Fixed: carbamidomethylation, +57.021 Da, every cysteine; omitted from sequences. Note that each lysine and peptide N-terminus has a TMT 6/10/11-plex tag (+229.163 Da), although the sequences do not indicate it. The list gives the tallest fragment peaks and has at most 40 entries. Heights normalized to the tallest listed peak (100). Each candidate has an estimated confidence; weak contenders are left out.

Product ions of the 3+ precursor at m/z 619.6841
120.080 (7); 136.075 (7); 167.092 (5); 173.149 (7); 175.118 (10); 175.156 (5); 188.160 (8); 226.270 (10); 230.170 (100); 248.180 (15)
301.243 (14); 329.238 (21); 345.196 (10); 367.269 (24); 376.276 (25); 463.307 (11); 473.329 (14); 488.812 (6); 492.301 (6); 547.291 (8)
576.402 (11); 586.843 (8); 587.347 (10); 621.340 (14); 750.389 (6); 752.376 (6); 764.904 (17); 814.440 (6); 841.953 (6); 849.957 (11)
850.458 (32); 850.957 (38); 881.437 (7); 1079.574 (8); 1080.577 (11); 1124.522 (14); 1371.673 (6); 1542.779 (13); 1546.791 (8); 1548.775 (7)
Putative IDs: {"VYEMEQDKK": "99%"}
Mods: only the fixed ones
Formula: C74[13C]12H140N15[15N]3O24S
Protein match: A-kinase anchor protein 9 (AKAP9, Q99996)
Assigned peaks: 230.170: intact tag, 376.276: y1, 367.269: y2^2, 329.238: b1, 764.904: y8^2, 301.243: a1, 621.340: b3, 1124.522: b7, 881.437: b5, 136.075: immonium Y, 752.376: b4, 492.301: b2, 488.812: y4^2

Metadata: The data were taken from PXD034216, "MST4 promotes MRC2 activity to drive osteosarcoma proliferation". Sample origin: Homo sapiens. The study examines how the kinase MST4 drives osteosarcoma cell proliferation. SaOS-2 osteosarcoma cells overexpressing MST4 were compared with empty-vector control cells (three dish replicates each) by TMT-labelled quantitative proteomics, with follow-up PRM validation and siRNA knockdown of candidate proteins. Protease: trypsin. MS2 spectra: HCD, acquired on Orbitrap Fusion.